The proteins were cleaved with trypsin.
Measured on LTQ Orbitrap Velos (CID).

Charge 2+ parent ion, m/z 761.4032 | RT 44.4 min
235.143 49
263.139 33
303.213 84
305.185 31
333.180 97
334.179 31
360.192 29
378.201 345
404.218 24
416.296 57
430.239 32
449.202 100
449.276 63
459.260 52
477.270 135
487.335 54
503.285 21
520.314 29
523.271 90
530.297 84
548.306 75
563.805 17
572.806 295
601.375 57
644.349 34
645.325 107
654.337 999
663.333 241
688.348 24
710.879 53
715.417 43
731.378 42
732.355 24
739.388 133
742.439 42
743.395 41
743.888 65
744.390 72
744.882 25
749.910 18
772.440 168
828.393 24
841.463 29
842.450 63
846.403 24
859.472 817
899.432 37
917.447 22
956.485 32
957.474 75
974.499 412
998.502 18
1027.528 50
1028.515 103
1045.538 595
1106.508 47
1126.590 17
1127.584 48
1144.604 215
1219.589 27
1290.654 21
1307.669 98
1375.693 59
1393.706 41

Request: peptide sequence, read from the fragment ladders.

From precursor m/z 761.4032 and charge 2+, the neutral mass comes to 1520.792 Da.

y fragments, read from the C-terminus, starting with one water and one proton (19.018):
y2 303.213: +284.195 = a gap that may be K + R (this step gives no order)
y3 416.296: +113.083 = L/I
y4 487.335: +71.039 = A
y5 601.375: +114.040 = N
y6 715.417: +114.042 = N
y7 772.440: +57.023 = G
y8 859.472: +87.032 = S
y9 974.499: +115.027 = D
y10 1045.538: +71.039 = A
y11 1144.604: +99.066 = V
y12 1307.669: +163.065 = Y
Step from the final y ion to the whole peptide (MH+): 214.13 = a gap that may be L/I + T (this step gives no order)

b series, reading in from the N-terminus, initial value a proton (1.007):
b(n) 378.201: +377.194 = an open gap
b(n) 477.270: +99.069 = V
b(n) 548.306: +71.036 = A
b(n) 663.333: +115.027 = D
b(n) 1106.508: +443.175 = an open gap
b(n) 1219.589: +113.081 = L/I
b(n) 1375.693: +156.104 = R
Remaining mass between the last b ion and MH+ - H2O: 128.10 = K

These singly charged ions give only part of the sequence: (214.13 Da)YVADSGNNALRK. Mass does not tell L from I, so L stands for either.

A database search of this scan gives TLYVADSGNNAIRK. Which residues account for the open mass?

- TL: calculated 214.132, observed 214.13
The whole peptide comes to 1520.795 Da, against 1520.792 measured.

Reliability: firm, 99%
Ions assigned: 235.143 (YV-28 internal), 263.139 (YV internal), 303.213 (y2), 360.192 (b3-18), 378.201 (b3), 416.296 (y3), 430.239 (y8(2+)), 449.202 (YVAD internal), 449.276 (a4), 459.260 (b4-18), 477.270 (b4), 487.335 (y4), 520.314 (a5), 523.271 (y10(2+)), 530.297 (b5-18), 548.306 (b5), 563.805 (y11-18(2+)), 572.806 (y11(2+)), 601.375 (y5), 645.325 (b6-18), 654.337 (y12(2+)), 663.333 (b6), 688.348 (b13(2+)), 710.879 (y13(2+)), 715.417 (y6), 732.355 (b7-18), 772.440 (y7), 841.463 (y8-18), 842.450 (y8-17), 859.472 (y8), 956.485 (y9-18), 957.474 (y9-17), 974.499 (y9), 1027.528 (y10-18), 1028.515 (y10-17), 1045.538 (y10), 1106.508 (b11), 1126.590 (y11-18), 1127.584 (y11-17), 1144.604 (y11), 1219.589 (b12), 1307.669 (y12), 1375.693 (b13)